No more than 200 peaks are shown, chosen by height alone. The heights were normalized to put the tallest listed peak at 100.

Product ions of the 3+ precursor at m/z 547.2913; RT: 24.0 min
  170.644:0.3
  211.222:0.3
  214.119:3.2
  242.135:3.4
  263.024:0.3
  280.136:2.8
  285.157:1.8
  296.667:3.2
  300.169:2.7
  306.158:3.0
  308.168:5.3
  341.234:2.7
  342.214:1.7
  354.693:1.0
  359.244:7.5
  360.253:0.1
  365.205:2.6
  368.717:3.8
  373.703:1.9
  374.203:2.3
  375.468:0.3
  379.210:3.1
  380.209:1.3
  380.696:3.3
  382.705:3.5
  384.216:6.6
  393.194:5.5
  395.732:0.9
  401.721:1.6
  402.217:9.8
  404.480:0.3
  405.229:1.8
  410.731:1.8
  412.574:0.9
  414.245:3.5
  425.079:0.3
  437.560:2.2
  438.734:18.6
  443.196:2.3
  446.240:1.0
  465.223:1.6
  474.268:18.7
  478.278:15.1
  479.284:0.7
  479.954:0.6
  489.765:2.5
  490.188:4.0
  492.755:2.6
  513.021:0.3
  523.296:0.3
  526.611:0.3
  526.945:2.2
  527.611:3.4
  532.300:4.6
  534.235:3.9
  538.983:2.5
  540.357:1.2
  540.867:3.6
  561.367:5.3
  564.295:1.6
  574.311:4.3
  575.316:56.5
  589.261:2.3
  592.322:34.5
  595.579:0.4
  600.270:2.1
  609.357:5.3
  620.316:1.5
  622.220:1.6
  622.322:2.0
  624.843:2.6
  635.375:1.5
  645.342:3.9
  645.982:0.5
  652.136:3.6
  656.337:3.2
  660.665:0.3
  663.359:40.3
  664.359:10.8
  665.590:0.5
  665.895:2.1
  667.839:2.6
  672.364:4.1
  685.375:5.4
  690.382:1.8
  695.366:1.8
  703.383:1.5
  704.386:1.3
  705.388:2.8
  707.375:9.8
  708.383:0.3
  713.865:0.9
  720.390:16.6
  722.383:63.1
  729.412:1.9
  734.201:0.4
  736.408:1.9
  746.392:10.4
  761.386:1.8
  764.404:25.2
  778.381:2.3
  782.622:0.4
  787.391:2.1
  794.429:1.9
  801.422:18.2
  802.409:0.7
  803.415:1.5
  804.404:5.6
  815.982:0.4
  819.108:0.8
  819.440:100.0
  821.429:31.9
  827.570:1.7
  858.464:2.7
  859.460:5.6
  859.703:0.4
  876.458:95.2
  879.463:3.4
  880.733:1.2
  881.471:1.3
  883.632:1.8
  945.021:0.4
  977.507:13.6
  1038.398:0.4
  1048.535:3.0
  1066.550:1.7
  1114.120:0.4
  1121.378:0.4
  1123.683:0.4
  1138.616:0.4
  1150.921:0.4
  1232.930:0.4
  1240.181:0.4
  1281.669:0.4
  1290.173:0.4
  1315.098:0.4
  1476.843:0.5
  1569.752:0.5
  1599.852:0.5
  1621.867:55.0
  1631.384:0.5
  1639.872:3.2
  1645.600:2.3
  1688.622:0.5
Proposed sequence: AHAVVNATGPFTDAIR [confident]
Chemical formula: C72H114N22O22
Theoretical neutral mass: 1638.8478 Da
Error: +2.6 ppm
From protein: Glycerol-3-phosphate dehydrogenase (AM587_10005591, W2GX94)
Position in protein: 281-296
Neutral mass: 1638.852 Da
Annotated peaks: 214.119 int(VN), 285.157 int(VNA), 296.667 b6(2+), 342.214 y3-17, 359.244 y3, 373.703 b8-18(2+), 379.210 b4, 382.705 b8(2+), 402.217 b9-18(2+), 438.734 y8(2+), 474.268 y4, 478.278 b5, 479.284 b5 iso1, 574.311 b6-18, 575.316 y5, 592.322 b6, 622.322 y12-18(2+), 645.342 b7-18, 663.359 b7, 664.359 b7 iso1, 707.375 y14-18(2+), 722.383 y6, 736.408 a8, 746.392 b8-18, 764.404 b8, 801.422 y7-18, 802.409 y7-17, 803.415 b9-18, 804.404 b9-17, 819.440 y7, 821.429 b9, 876.458 y8, 977.507 y9, 1048.535 y10

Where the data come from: The specimen is from Phytophthora nicotianae. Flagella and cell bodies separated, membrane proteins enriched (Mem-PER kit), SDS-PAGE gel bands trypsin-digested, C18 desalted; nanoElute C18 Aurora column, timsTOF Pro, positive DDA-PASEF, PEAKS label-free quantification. Recorded for this sample: material: zoospore cell body membrane fraction; time: zoospore stage; medium: V8 liquid medium, then 2% water agar for 7 days, zoospores released in water; extract: membrane-enriched (Mem-PER), SDS-PAGE gel band in-gel tryptic digest. The protein sample was treated with trypsin for digestion. Spectra were acquired on timsTOF Pro.